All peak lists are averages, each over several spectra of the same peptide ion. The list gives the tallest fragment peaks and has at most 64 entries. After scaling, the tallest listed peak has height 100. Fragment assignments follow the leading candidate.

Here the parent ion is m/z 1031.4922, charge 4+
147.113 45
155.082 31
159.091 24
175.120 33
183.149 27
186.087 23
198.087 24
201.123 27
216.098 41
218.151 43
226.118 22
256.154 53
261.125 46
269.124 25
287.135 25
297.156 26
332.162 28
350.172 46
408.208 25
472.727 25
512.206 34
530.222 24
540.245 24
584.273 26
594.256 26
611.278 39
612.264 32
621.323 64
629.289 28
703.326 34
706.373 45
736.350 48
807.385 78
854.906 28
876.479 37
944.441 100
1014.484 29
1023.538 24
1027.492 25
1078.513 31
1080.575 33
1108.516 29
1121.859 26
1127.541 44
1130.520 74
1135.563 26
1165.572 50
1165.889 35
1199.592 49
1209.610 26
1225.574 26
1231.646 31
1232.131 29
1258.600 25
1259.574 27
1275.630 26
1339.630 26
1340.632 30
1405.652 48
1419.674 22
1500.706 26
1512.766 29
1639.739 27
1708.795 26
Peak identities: 147.113 -> y1; 218.151 -> y2; 621.323 -> y7; 736.350 -> y8; 807.385 -> y9; 944.441 -> y10; 472.727 -> y10²⁺; 1130.520 -> y11; 1258.600 -> y12; 1405.652 -> y13; 703.326 -> y13²⁺; 1708.795 -> y16; 854.906 -> y16²⁺; 1014.484 -> y19²⁺; 1078.513 -> y20²⁺; 1165.572 -> y32³⁺; 530.222 -> b6; 629.289 -> b7; 201.123 -> y2-NH3; 1340.632 -> y25-H2O²⁺; 512.206 -> b6-H2O; 611.278 -> b7-H2O; 612.264 -> b7-NH3; 216.098 -> a3; 155.082 -> internal GP; 186.087 -> internal AN; 269.124 -> internal ANT-H2O; 287.135 -> internal ANT; 159.091 -> immonium W; 1165.889 -> y32³⁺ M+1
Shortlist:
* AN(+0.98)GANTVIGPLN(+0.98)WDEKGDLKGFDFGVFQWHADGSSTAAK | 50%
* ANGAN(+0.98)TVIGPLN(+0.98)WDEKGDLKGFDFGVFQWHADGSSTAAK | 40%
The site of the modification is ambiguous.
Source protein: Leucine-specific-binding protein (livK, P04816); Protein positions: 331-369; Taxon: Escherichia coli

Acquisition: Source species: Escherichia coli. Precursor fragmentation: HCD.